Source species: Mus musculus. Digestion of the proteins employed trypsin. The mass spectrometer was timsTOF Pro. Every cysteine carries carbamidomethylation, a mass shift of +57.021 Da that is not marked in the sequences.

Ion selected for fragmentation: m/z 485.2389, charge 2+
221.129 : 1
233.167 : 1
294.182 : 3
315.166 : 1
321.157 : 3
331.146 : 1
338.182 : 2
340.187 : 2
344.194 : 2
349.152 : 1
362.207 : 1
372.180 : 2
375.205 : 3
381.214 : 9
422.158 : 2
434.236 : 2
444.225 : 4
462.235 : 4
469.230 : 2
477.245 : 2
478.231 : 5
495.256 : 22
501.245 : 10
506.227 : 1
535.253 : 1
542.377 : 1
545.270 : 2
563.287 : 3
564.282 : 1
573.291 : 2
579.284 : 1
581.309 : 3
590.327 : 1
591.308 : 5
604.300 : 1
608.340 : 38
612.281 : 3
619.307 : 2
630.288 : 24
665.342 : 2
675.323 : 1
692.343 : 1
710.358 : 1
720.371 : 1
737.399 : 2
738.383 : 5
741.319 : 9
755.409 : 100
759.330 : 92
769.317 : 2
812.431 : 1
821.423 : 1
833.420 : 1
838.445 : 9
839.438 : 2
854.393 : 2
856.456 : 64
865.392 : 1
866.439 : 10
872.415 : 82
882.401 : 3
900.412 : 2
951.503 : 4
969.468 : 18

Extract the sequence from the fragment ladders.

The 2+ precursor ion, m/z 485.2389, has neutral mass 968.463 Da.

Take water plus a proton (19.018) as the start and read the y series from the C-terminus:
y2 338.182: +319.164 = a gap (could be R + Y, in either order)
y3 501.245: +163.063 = Y
y4 630.288: +129.043 = E
y5 759.330: +129.042 = E
y6 872.415: +113.085 = L/I
Delta mass, final y ion to intact peptide (MH+): 97.06 = P

We read the b series from the N-terminus, starting from a proton (1.007):
b 340.187: +339.180 = a gap of unknown composition
b 469.230: +129.043 = E
Taking water and the last b ion from MH+ leaves 482.23 = a gap of unknown composition

Combined: PLEEY<gap 319.164>. These steps give only the mass of each gap. Read L as L or I.

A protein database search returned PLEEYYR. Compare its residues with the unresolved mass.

YR accounts for the 319.164 gap (calc. 319.164).
Total: 968.460 Da calculated, 968.463 Da from the precursor.

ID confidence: 99%
Assigned peaks:
- 321.157: y2-NH3
- 338.182: y2
- 340.187: b3
- 422.158: int. EEY
- 469.230: b4
- 501.245: y3
- 612.281: y4-H2O
- 630.288: y4
- 741.319: y5-H2O
- 759.330: y5
- 872.415: y6
- 969.468: parent